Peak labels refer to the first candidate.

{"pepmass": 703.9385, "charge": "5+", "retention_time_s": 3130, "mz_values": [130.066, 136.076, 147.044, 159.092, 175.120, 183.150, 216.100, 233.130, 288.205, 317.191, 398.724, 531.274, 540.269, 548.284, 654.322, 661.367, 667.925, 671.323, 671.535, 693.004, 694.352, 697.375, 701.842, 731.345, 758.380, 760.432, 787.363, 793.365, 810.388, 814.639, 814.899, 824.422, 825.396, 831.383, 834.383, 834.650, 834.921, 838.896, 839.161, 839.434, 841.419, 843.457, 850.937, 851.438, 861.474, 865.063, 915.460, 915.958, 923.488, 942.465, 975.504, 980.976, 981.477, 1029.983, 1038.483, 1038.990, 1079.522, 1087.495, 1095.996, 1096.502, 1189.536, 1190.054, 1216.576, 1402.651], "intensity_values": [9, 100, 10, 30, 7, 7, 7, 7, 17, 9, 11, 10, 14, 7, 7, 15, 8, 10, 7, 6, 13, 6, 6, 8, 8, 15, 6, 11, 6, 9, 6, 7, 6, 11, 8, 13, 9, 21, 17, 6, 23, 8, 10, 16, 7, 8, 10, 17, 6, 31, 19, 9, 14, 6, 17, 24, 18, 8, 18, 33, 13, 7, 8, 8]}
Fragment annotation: 136.076 (imm. Y); 159.092 (imm. W); 175.120 (y(1)); 216.100 (int TN); 233.130 (a(2)); 288.205 (y(2)); 540.269 (y(8)^2+); 654.322 (b(11)-17^2+); 671.323 (y(26)^5+); 693.004 (y(15)^3+); 694.352 (y(5)); 701.842 (y(10)^2+); 731.345 (y(16)^3+); 758.380 (y(11)^2+); 793.365 (y(17)^3+); 831.383 (y(18)^3+); 834.383 (b(14)-18^2+); 841.419 (y(6)); 851.438 (y(12)^2+); 865.063 (y(19)^3+); 915.958 (y(13)^2+); 923.488 (b(8)); 942.465 (y(7)); 981.477 (y(14)^2+); 1029.983 (y(15)-18^2+); 1038.990 (y(15)^2+); 1079.522 (y(8)); 1087.495 (y(16)-18^2+); 1096.502 (y(16)^2+); 1189.536 (y(17)^2+); 1216.576 (y(9)); 1402.651 (y(10))
Assignment: YPIEHGIITNWDDMEK(+58.01)IWHHTFYNELR, medium, 75%
Measured neutral mass: 3514.656 Da

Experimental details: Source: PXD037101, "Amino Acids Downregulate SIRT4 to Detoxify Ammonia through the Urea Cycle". Source organism: Mus musculus. Digest: trypsin. Spectra from Orbitrap Fusion Lumos, fragmentation method HCD.